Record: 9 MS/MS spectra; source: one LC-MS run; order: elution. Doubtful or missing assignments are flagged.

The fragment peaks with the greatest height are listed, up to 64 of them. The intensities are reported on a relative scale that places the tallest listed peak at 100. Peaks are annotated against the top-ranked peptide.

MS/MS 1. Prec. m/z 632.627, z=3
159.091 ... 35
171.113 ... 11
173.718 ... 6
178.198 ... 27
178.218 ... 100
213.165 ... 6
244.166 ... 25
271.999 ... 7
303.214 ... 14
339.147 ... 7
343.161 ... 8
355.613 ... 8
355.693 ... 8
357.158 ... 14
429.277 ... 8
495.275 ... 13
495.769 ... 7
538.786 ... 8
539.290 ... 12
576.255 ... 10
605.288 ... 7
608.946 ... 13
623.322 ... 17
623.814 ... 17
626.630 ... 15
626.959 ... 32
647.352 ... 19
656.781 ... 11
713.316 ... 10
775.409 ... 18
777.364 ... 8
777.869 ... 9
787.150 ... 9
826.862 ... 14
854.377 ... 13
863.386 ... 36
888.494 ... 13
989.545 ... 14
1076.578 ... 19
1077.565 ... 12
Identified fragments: 244.166: y2 +PK | 429.277: y4 +GK | 656.781: y11++ | 713.316: y12++ +L | 777.364: y13++ +K | 863.386: y15++ +GD | 608.946: y16+++ +V | 171.113: b2 +AV | 343.161: b4 +GD | 826.862: b15++ | 854.377: y15-H2O++ | 626.630: p-H2O+++ | 626.959: p-NH3+++ | 777.869: y13++ M+1
Proposed sequence: AVGDKLPEC(cam)EAVC(cam)GKPK with a calcium ion in place of two protons (+37.947 Da) (unlocalised)
Match confidence: 0.40

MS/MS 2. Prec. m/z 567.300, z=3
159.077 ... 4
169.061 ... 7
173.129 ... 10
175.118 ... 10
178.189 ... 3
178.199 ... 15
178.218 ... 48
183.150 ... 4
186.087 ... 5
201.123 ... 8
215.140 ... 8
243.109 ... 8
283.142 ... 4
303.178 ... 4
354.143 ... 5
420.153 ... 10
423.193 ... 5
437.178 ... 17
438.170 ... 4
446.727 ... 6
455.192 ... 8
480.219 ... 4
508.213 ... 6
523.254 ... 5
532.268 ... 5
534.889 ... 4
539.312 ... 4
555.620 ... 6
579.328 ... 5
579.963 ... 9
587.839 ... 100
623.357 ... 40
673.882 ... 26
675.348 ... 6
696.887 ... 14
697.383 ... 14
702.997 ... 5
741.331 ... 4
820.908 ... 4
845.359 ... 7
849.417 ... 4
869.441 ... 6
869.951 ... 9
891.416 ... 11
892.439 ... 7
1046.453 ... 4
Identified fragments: 175.118: y1 +R | 539.312: y9++ | 587.839: y10++ +P | 623.357: y11++ +A | 673.882: y12++ +T | 169.061: b2 +(pyro)-EG | 354.143: b4 +GQ | 455.192: b5 +T | 579.328: y10-NH3++ | 437.178: b5-H2O | 508.213: b6-H2O | 159.077: internal-AS | 186.087: internal-GQ | 243.109: internal-GGQ
Proposed sequence: (pyro)-EGGQTAPASTRLFQVR
Match confidence: 0.40

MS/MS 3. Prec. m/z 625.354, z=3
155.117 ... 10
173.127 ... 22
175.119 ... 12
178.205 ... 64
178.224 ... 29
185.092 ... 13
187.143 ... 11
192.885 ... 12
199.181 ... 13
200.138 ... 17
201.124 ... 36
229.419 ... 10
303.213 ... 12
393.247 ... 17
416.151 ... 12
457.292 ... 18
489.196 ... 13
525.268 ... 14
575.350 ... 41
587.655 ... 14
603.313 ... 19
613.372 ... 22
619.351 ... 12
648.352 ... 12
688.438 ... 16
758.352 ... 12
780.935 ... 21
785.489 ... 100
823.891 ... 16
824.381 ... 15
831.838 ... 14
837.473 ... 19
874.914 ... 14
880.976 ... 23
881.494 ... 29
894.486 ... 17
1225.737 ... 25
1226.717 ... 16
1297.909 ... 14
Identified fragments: 175.119: y1 +R | 575.350: y5 | 688.438: y6 +L | 785.489: y7 +P | 393.247: y7++ | 457.292: y8++ +K | 1225.737: y11 +PSQ | 613.372: y11++ | 780.935: y14++ +N(-nh3)TH | 837.473: y15++ +I | 880.976: y16++ +S | 201.124: b2 +LS | 173.127: a2 | 619.351: p-H2O+++ | 185.092: internal-PS
Proposed sequence: LSIN(-nh3)THPSQKPLSITVR
Match confidence: 0.70

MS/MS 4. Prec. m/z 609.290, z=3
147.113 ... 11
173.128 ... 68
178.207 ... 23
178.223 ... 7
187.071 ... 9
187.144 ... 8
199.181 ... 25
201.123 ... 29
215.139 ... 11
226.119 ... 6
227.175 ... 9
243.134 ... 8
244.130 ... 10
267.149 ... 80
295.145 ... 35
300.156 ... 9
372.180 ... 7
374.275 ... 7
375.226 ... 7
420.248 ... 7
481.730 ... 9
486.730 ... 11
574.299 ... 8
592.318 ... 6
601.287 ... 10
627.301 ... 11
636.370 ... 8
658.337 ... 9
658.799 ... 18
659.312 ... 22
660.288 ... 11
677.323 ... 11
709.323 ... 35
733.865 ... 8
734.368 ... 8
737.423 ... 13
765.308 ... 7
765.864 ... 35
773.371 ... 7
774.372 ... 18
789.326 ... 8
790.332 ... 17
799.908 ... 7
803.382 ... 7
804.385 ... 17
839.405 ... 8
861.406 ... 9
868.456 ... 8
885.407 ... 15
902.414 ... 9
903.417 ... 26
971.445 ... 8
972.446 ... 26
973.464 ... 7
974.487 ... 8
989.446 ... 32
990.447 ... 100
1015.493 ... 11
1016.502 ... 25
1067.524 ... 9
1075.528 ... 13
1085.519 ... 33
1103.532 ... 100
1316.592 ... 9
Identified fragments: 147.113: y1 +K | 374.275: y3 +KV | 636.370: y5 +FD | 737.423: y6 +T | 868.456: y7 +M | 1015.493: y8 +M(ox) | 601.287: y10++ +GE | 1316.592: y11 +N(deam) | 658.799: y11++ | 709.323: y12++ +T | 765.864: y13++ +L | 839.405: y14++ +F | 295.145: b2 +FF | 790.332: b13++ | 677.323: y12-CH4SO++ | 733.865: y13-CH4SO++ | 267.149: a2 | 734.368: y13-CH4SO++ M+1 | 1016.502: y8 M+1
Proposed sequence: FFLTN(deam)GEM(ox)MTFDKVK at M+1
Match confidence: 0.85
Modified residues: deamidation on N5 and oxidation on M8
Intensity explained: 31%
Order not fixed by the main ion series: G6-E7, F11-D12

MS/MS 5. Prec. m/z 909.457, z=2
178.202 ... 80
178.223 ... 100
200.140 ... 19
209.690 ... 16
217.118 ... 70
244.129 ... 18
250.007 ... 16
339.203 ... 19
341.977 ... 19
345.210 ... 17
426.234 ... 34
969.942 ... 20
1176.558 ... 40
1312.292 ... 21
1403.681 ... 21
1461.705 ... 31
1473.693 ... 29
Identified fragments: 217.118: y2 +PT | 345.210: y3 +K | 1461.705: y13 | 244.129: b2 +DK | 1176.558: b10 | 1473.693: b13 +PEA | 339.203: b3-H2O | 426.234: b4-H2O | 200.140: internal-AK
Proposed sequence: DKLSGFWDLNPEAKPT
Match confidence: 0.90
Modified residues: none
Intensity explained: 48%
Order not fixed by the main ion series: D1-K2, S4-N10, P11-A13, P15-T16

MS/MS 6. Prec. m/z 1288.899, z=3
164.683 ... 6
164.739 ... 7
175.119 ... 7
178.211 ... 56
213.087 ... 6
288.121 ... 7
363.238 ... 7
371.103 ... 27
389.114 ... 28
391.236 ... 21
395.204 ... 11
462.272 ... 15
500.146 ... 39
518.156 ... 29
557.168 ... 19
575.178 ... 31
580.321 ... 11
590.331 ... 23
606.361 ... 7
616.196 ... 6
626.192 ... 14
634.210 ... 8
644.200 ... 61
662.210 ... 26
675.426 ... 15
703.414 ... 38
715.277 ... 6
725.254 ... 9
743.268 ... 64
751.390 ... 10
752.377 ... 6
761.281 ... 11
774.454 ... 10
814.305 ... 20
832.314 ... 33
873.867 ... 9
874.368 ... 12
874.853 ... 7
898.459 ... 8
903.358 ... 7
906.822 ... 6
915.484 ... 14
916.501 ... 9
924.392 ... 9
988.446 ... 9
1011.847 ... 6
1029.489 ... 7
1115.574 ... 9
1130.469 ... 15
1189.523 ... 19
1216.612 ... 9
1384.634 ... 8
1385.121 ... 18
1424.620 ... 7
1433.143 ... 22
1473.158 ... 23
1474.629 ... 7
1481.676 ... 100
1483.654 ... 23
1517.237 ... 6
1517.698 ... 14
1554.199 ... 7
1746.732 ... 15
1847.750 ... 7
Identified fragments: 175.119: y1 +R | 395.204: y3 +GY | 580.321: y5 +GK | 751.390: y7 +GN | 898.459: y8 +F | 1029.489: y9 +M | 1189.523: y10 +C(cam) | 1746.732: y15 | 873.867: y15++ | 1847.750: y16 +T | 924.392: y16++ | 1130.469: y20++ | 1384.634: y25++ | 1433.143: y26++ +P | 1481.676: y27++ +P | 389.114: b4 | 518.156: b5 +E | 575.178: b6 +G | 662.210: b7 +S | 761.281: b8 +V | 832.314: b9 +A | 903.358: b10 +A | 1424.620: y26-NH3++ | 1473.158: y27-NH3++ | 371.103: b4-H2O | 500.146: b5-H2O | 557.168: b6-H2O | 644.200: b7-H2O | 743.268: b8-H2O | 814.305: b9-H2O | 634.210: a7 | 213.087: internal-PD | 288.121: internal-GTE | 391.236: internal-PPPV | 462.272: internal-PPPVA | 590.331: internal-PPPVAQ | 606.361: internal-PPVAQL | 874.368: y15++ M+1
Proposed sequence: C(pyrocam)SGTEGSVAAPPPVAQLPDAETPSEEDC(cam)MFGNGKGYR
Match confidence: 0.70

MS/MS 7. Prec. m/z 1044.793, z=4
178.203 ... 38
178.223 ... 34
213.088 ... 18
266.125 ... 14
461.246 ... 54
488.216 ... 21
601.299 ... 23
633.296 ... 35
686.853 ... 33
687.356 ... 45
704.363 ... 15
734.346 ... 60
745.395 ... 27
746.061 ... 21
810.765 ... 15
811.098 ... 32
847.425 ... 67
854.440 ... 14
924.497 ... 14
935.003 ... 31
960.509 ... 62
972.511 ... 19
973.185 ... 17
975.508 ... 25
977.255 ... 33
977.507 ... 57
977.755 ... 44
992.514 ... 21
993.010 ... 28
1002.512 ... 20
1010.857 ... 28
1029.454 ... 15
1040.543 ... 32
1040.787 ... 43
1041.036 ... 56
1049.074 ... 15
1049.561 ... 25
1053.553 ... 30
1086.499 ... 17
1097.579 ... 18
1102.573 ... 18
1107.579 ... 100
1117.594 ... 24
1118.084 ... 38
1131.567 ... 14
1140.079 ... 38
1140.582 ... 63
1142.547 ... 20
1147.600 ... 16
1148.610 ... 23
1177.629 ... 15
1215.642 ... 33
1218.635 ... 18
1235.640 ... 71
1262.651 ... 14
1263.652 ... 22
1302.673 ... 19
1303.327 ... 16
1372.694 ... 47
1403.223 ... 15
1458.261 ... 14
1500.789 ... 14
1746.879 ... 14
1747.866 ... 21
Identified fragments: 461.246: y4 | 633.296: y6 +GD | 734.346: y7 +T | 847.425: y8 +L | 960.509: y9 +L | 1107.579: y10 +F | 1235.640: y11 +Q | 1372.694: y12 +H | 686.853: y12++ | 1500.789: y13 +K | 935.003: y17++ | 992.514: y18++ +D | 1049.074: y19++ +L | 1117.594: y20++ +H | 1215.642: y22++ +PV | 810.765: y22+++ | 1147.600: b10 | 1262.651: b11 +N(deam) | 745.395: b14++ +GVA | 1746.879: b16 +QE | 1040.543: b19++ +PVH | 1218.635: y11-NH3 | 854.440: b8-H2O | 1002.512: b9-NH3 | 213.088: internal-PD | 266.125: internal-HQ | 488.216: internal-PDFQ | 601.299: internal-PDFQL | 687.356: y12++ M+1 | 811.098: y22+++ M+1 | 993.010: y18++ M+1 | 1041.036: b19++ M+1 | 1263.652: b11 M+1
Proposed sequence: LGTPDFQLFKN(deam)GVAQEPVHLDSPAIKHQFLLTGDTQGR
Match confidence: 0.70

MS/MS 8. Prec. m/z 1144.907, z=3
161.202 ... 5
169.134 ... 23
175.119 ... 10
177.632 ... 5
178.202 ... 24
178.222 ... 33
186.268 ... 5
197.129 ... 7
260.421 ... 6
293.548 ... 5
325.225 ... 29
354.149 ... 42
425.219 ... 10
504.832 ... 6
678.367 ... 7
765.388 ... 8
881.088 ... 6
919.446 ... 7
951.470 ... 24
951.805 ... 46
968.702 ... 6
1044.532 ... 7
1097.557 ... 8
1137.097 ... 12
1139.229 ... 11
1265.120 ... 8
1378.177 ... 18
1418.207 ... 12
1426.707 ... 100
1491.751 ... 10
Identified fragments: 175.119: y1 +R | 1265.120: y22++ | 1378.177: y24++ +PE | 1426.707: y25++ +P | 354.149: b3 +C(pyrocam)LP | 678.367: b6 +VKP | 1418.207: y25-NH3++ | 1139.229: p-NH3+++ | 169.134: internal-PV-CO | 197.129: internal-PV | 325.225: internal-PVK
Proposed sequence: C(pyrocam)LPVKPPENGKIISGAMEPDREYYFGQVVR
Match confidence: 0.35

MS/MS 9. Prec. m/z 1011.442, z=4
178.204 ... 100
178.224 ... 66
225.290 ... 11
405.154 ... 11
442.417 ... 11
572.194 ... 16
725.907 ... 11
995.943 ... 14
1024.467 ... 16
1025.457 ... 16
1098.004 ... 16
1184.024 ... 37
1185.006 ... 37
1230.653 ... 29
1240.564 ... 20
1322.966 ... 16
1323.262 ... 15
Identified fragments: 1230.653: y10 | 995.943: y16++ | 1024.467: y17++ +G | 1098.004: y18++ +F | 1184.024: y20++ +GD | 1240.564: y21++ +L | 572.194: b4-H2O
Proposed sequence: EC(cam)NWQSC(cam)PINC(cam)LLGDFGPWSDC(cam)DPC(cam)VEKQSKVR at M+1
Match confidence: 0.60

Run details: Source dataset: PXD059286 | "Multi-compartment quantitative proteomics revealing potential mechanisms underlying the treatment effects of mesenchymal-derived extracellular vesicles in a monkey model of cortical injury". Taxon: Macaca mulatta. Aged female rhesus monkeys received a cortical injury to the hand area of primary motor cortex and were given intravenous vehicle (PBS) or mesenchymal stromal cell-derived extracellular vesicles; brain tissue, CSF and plasma proteomes were profiled over time. These runs are depleted plasma collected 14 days after injury, before the second infusion, from six monkeys. High Select depletion of abundant plasma proteins, detergent-cocktail extraction, precipitation and on-pellet trypsin digestion (SEPOD); nano-LC on 65 cm CSH C18 column, 180 min gradient, Orbitrap Fusion Lumos DDA, 240k MS1, HCD MS2 in Orbitrap. Conditions of this sample: material: depleted plasma; health: cortical injury of primary motor cortex; time: 14 days after injury (before second infusion). Proteolytic enzyme: trypsin. The peptide ions were fragmented by HCD; the mass spectrometer was Orbitrap Fusion Lumos.